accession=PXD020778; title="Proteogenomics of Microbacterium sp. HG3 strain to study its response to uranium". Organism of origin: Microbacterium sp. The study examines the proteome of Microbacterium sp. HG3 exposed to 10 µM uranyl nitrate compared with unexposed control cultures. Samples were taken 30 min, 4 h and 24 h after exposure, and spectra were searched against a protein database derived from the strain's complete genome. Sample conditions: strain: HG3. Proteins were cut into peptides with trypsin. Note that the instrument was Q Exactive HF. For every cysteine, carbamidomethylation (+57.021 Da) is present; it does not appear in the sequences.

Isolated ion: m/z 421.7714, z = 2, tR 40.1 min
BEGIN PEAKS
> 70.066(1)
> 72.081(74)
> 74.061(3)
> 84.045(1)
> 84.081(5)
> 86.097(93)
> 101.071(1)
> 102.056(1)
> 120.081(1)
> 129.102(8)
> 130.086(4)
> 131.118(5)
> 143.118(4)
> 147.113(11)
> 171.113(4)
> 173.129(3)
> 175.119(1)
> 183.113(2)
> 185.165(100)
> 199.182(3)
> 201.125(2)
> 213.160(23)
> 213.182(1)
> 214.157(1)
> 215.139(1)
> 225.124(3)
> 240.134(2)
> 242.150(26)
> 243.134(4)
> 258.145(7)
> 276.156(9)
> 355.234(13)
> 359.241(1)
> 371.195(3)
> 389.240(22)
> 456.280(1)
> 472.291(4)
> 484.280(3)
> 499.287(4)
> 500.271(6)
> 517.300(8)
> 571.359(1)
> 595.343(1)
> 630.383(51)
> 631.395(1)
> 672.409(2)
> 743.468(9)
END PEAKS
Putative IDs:
1) VILQLEK, probability 0.99
Modified residues: none; Theoretical neutral mass: 841.5273 Da; Share of listed intensity explained: 91%; Cleavages seen: 6 of 6; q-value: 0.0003; Precursor neutral mass: 841.528 Da
Annotated peaks: imm. V at 72.081; imm. E-H2O at 84.045; imm. K-NH3 at 84.081; imm. L/I at 86.097; imm. Q at 101.071; imm. E at 102.056; y1-H2O at 129.102; y1-NH3 at 130.086; y1 at 147.113; a2 at 185.165; b2 at 213.160; internal-LQ-CO at 214.157; internal-LE-CO at 215.139; internal-LE-H2O at 225.124; internal-LQ at 242.150; internal-LE at 243.134; y2-H2O at 258.145; y2 at 276.156; internal-ILQ at 355.234; internal-QLE at 371.195; y3 at 389.240; internal-LQLE at 484.280; y4-H2O at 499.287; y4-NH3 at 500.271; y4 at 517.300; y5 at 630.383; y6 at 743.468